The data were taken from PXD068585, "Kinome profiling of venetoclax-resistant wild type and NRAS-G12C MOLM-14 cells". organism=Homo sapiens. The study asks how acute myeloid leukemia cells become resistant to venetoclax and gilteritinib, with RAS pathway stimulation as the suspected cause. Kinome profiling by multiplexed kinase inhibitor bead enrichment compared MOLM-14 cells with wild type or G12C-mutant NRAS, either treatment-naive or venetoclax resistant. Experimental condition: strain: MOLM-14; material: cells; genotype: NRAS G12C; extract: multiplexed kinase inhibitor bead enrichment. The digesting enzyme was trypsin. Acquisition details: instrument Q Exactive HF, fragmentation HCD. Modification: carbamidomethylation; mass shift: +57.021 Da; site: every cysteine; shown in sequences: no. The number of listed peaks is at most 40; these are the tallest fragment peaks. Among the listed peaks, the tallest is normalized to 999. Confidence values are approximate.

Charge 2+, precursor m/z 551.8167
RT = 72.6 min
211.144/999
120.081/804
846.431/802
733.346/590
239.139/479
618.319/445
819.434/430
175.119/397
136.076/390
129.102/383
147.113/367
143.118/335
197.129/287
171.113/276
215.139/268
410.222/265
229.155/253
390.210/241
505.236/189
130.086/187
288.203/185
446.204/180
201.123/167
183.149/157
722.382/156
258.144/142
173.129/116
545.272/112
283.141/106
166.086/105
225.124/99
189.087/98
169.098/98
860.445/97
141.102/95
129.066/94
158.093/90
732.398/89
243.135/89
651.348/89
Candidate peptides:
* GIIPANYVQK (prob. 0.99)
Modifications: none
Molecular formula: C51H83N13O14
Precursor error: +0.5 ppm
Share of listed intensity explained: 32%
Bond coverage: 5 of 9
Termini: one end was not made by the enzyme
What each peak is:
211.144/999 = ?
120.081/804 = ?
846.431/802 = ?
733.346/590 = ?
239.139/479 = ?
618.319/445 = ?
819.434/430 = y7
175.119/397 = ?
136.076/390 = imm(Y)
129.102/383 = y1-H2O
147.113/367 = y1
143.118/335 = a2
197.129/287 = ?
171.113/276 = b2
215.139/268 = ?
410.222/265 = y7++
229.155/253 = ?
390.210/241 = ?
505.236/189 = ?
130.086/187 = y1-NH3
288.203/185 = ?
446.204/180 = PANY internal
201.123/167 = ?
183.149/157 = ?
722.382/156 = y6
258.144/142 = y2-NH3
173.129/116 = ?
545.272/112 = PANYV internal
283.141/106 = PAN internal
166.086/105 = ?
225.124/99 = ?
189.087/98 = ?
169.098/98 = ?
860.445/97 = ?
141.102/95 = ?
129.066/94 = ?
158.093/90 = ?
732.398/89 = ?
243.135/89 = ?
651.348/89 = y5